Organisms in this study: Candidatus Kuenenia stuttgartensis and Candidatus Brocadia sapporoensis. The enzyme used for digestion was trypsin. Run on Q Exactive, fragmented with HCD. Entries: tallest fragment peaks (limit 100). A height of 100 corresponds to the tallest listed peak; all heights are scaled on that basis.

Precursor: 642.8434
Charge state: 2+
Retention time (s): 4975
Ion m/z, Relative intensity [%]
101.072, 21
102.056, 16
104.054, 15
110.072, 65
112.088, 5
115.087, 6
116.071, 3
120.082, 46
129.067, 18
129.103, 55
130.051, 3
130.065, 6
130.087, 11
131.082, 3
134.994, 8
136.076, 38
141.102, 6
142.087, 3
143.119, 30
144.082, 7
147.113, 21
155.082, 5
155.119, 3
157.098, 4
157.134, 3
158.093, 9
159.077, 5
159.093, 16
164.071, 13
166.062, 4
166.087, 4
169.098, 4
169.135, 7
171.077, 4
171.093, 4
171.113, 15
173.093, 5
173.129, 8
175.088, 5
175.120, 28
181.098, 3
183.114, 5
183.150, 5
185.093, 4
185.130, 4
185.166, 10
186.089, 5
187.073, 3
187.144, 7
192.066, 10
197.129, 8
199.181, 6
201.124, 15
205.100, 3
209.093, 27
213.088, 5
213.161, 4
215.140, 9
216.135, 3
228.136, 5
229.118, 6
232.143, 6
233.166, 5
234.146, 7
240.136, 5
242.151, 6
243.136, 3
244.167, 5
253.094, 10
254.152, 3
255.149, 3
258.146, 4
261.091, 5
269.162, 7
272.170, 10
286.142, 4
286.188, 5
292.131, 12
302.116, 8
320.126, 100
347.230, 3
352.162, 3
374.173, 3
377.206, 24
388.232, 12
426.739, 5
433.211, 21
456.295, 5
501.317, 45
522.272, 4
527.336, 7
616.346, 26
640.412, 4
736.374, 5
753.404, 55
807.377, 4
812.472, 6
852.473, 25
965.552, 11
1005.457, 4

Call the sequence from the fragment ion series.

Precursor neutral mass is 1283.672 Da (m/z 642.8434, charge state 2+).

Here is the y series, read from the C-terminus and starting from water plus a proton (19.018):
y1 175.120: +156.102 = R
y2 232.143: +57.023 = G
y ion 388.232: +156.089 = a gap that may be R, or G + V (this step gives no order)
y ion 501.317: +113.085 = L/I
y ion 616.346: +115.029 = D
y ion 753.404: +137.058 = H
y ion 852.473: +99.069 = V
y ion 965.552: +113.079 = L/I
Remaining mass between the last y ion and MH+: 319.13 = a gap, not read here

With a proton (1.007) as the starting point, the b ladder from the N-terminus reads:
b1 192.066: +191.059 = Y with the terminal +27.99
b2 320.126: +128.060 = Q
b3 433.211: +113.085 = L/I

Sequence with mass gaps: [Formyl]-YQLVHDL[156.089 Da]GR. I and L are not distinguished.

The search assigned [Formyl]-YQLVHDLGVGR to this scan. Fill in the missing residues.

156.089: GV, 156.090 by calculation
Peptide mass: 1283.662 Da (calculated).

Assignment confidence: probable, 90%
Fragment matches: imm(Q) at 101.072, imm(H) at 110.072, imm(R-NH3) at 112.088, internal GV-CO at 129.103, imm(Y) at 136.076, internal LG-CO at 143.119, internal GV at 157.098, y_1-NH3 at 158.093, a_1 at 164.071, internal LG at 171.113, y_1 at 175.120, internal LV-CO at 185.166, b_1 at 192.066, internal DL-CO at 201.124, internal LV at 213.161, internal DL at 229.118, y_2 at 232.143, internal QL at 242.151, internal HD at 253.094, internal DLG at 286.142, a_2 at 292.131, b_2-H2O at 302.116, b_2 at 320.126, internal VHD at 352.162, y_7++ at 377.206, y_4 at 388.232, y_8++ at 426.739, b_3 at 433.211, y_5 at 501.317, y_6 at 616.346, y_7-NH3 at 736.374, y_7 at 753.404, y_8 at 852.473, y_9 at 965.552